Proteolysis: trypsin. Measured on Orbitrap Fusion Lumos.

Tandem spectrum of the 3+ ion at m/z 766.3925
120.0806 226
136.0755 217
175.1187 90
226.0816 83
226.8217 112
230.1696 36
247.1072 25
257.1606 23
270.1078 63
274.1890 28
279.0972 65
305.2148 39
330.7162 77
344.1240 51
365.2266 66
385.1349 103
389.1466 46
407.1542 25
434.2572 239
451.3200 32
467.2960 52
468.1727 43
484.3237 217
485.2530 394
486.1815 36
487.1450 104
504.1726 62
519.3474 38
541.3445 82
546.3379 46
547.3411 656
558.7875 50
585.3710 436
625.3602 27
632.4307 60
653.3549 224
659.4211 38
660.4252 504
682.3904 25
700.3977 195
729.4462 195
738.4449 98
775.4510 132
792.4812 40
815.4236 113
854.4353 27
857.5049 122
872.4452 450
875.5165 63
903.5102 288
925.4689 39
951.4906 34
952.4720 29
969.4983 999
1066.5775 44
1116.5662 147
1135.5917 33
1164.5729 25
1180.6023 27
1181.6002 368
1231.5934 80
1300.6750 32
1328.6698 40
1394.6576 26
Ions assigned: 175.1187 (y1 +R), 274.1890 (y2 +V), 484.3237 (y4 +PI), 585.3710 (y5 +T), 700.3977 (y6 +D), 815.4236 (y7 +D), 872.4452 (y8 +G), 969.4983 (y9 +P), 485.2530 (y9 2+), 1116.5662 (y10 +F), 558.7875 (y10 2+), 1231.5934 (y11 +D), 1394.6576 (y12 +Y), 434.2572 (b1 +[TMTpro]-E), 547.3411 (b2 +L), 660.4252 (b3 +L), 775.4510 (b4 +S[Formyl]), 903.5102 (b5 +Q), 1066.5775 (b6 +Y), 1181.6002 (b7 +D), 1328.6698 (b8 +F), 257.1606 (y2-NH3), 467.2960 (y4-NH3), 682.3904 (y6-H2O), 854.4353 (y8-H2O), 951.4906 (y9-H2O), 952.4720 (y9-NH3), 1164.5729 (b7-NH3), 519.3474 (a2), 632.4307 (a3), 875.5165 (a5), 1300.6750 (a8), 270.1078 (internal PGD), 279.0972 (internal YD), 385.1349 (internal PGDD), 389.1466 (internal S[Formyl]QY-H2O), 407.1542 (internal S[Formyl]QY), 486.1815 (internal PGDDT), 120.0806 (imm. F), 136.0755 (imm. Y), 305.2148 (whole tag)
Best match: [TMTpro]-ELLS[Formyl]QYDFPGDDTPIVR
Probability correct: 0.85
Monoisotopic mass: 2296.1548 Da | Mass error: +0.4 ppm | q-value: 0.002 | Measured neutral mass: 2296.156 Da | Residues whose order the peaks leave open: P14-I15